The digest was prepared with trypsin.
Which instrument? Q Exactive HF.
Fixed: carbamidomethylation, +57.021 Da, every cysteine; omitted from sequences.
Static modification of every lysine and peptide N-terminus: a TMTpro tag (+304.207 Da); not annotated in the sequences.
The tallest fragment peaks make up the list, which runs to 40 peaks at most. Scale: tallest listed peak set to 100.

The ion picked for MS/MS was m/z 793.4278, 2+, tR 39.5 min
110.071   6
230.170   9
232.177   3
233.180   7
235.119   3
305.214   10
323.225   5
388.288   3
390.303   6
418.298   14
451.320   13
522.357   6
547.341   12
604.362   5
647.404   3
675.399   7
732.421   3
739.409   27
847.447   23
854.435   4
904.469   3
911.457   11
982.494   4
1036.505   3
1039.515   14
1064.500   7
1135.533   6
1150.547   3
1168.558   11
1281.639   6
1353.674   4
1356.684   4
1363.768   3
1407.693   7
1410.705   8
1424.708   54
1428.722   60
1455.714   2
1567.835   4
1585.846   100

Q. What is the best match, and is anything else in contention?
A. LEGAGDGCAK
Posterior probability: 0.99

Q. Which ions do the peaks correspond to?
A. tag ion = 305.214; a1 = 390.303; b1 = 418.298; y1 = 451.320; y2 = 522.357; b2 = 547.341; b3 = 604.362; a4 = 647.404; b4 = 675.399; b5 = 732.421; y4 = 739.409; b6 = 847.447; y5 = 854.435; b7 = 904.469; y6 = 911.457; y7 = 982.494; a8 = 1036.505; y8 = 1039.515; b8 = 1064.500; b9 = 1135.533; y9-H2O = 1150.547; y9 = 1168.558; prec = 1585.846

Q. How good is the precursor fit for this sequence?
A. The mass error is -1.0 ppm, as the calculated m/z is 793.4286.